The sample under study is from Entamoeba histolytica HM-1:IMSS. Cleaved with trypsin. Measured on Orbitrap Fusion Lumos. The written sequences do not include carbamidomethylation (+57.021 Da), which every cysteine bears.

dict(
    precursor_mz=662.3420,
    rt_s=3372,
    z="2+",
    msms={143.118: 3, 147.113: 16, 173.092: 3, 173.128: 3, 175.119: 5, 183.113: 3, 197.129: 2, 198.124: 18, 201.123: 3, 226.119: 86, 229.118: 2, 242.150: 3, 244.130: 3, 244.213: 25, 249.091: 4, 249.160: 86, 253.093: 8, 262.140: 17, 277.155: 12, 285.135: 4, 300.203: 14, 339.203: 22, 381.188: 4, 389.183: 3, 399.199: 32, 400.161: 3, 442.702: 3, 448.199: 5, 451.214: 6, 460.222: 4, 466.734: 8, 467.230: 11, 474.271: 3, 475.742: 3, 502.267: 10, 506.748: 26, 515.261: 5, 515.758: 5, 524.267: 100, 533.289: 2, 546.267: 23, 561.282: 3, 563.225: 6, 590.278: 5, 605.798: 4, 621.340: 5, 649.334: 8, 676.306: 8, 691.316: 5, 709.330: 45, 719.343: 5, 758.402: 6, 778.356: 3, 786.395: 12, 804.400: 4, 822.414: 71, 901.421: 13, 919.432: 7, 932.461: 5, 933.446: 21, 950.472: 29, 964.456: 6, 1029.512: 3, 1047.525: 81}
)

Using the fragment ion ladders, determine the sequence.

At charge 2+, a precursor m/z of 662.3420 gives a neutral mass of 1322.669 Da.

Take water plus a proton (19.018) as the start and read the y series from the C-terminus:
y1 147.113: +128.095 = K
y2 262.140: +115.027 = D
y3 399.199: +137.059 = H
y4 546.267: +147.068 = F
y5 709.330: +163.063 = Y
y6 822.414: +113.084 = L/I
y7 950.472: +128.058 = Q
y8 1047.525: +97.053 = P
Interval from the last y ion to the full peptide (MH+): 276.15 = a gap that fits L/I + Y (order open)

The b ions, taken from the N-terminus, build up from a proton (1.007):
b2 277.155: +276.148 = a gap that fits L/I + Y (order open)
b4 502.267: +225.112 = a gap that fits P + Q (order open)

What the steps support is (276.148 Da)PQLYFHDK; they leave the rest open. I and L are not distinguished.

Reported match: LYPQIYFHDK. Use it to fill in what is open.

Gap 276.148 -> LY (276.147)
Peptide mass: 1322.666 Da (calculated).

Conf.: 99%
Fragment ions:
- y1, 147.113
- y2, 262.140
- y3, 399.199
- y4, 546.267
- y5, 709.330
- y6, 822.414
- y7, 950.472
- y7(2+), 475.742
- y8, 1047.525
- y8(2+), 524.267
- y9(2+), 605.798
- b2, 277.155
- b4, 502.267
- y2-H2O, 244.130
- y3-H2O, 381.188
- y5-H2O, 691.316
- y6-H2O, 804.400
- y7-H2O, 932.461
- y7-NH3, 933.446
- y7-H2O(2+), 466.734
- y7-NH3(2+), 467.230
- y8-H2O, 1029.512
- y8-H2O(2+), 515.261
- y8-NH3(2+), 515.758
- a2, 249.160
- a4, 474.271
- PQ-CO internal, 198.124
- PQ internal, 226.119
- QI internal, 242.150
- HD internal, 253.093
- FH internal, 285.135
- PQI internal, 339.203
- YPQ internal, 389.183
- FHD internal, 400.161
- YFH internal, 448.199
- IYFH internal, 561.282
- YFHD internal, 563.225
- PQIYF internal, 649.334
- PQIYFH internal, 786.395